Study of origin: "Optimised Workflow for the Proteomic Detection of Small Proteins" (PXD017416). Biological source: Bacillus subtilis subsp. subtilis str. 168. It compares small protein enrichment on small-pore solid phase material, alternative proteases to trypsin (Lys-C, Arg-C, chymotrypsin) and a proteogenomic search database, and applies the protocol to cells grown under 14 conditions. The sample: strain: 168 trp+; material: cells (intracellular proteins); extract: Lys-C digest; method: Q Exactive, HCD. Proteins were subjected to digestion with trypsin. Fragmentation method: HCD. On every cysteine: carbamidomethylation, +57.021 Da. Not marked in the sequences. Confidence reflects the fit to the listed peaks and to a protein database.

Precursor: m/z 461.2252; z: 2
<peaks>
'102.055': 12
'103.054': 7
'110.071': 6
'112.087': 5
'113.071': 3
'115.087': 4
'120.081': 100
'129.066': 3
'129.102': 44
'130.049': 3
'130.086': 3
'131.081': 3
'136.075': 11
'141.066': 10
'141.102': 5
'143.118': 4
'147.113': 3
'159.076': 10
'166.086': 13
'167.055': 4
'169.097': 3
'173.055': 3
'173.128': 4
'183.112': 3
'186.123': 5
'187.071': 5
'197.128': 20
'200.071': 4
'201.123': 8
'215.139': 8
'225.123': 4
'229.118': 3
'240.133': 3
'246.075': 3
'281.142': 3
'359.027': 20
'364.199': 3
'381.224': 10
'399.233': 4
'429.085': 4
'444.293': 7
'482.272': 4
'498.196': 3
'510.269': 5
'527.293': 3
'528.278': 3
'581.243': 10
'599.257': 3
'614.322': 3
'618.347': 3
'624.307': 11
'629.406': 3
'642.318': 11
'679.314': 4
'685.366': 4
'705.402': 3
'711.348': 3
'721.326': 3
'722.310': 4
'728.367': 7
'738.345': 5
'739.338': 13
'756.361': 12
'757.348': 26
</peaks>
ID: ELRENNF [very likely]
Modifications: none; Elemental formula: C39H60N12O14; Monoisotopic mass: 920.4352 Da; Precursor mass error: +0.7 ppm; Protein match: Large ribosomal subunit protein uL14 (rplN, P12875); Location: 105-111; Neutral mass: 920.436 Da; Order taken from the database: E1-L2
Fragment ions: 120.08 = F immonium, 166.09 = y1, 739.34 = b6-NH3, 756.36 = b6, 102.06 = a1, 624.31 = b5-H2O, 642.32 = b5, 381.22 = b3-H2O, 215.14 = a2, 728.37 = a6, 738.35 = b6-H2O, 510.27 = b4-H2O, 112.09 = R-NH3 immonium, 225.12 = b2-H2O, 399.23 = b3, 679.31 = y5, 614.32 = a5, 528.28 = b4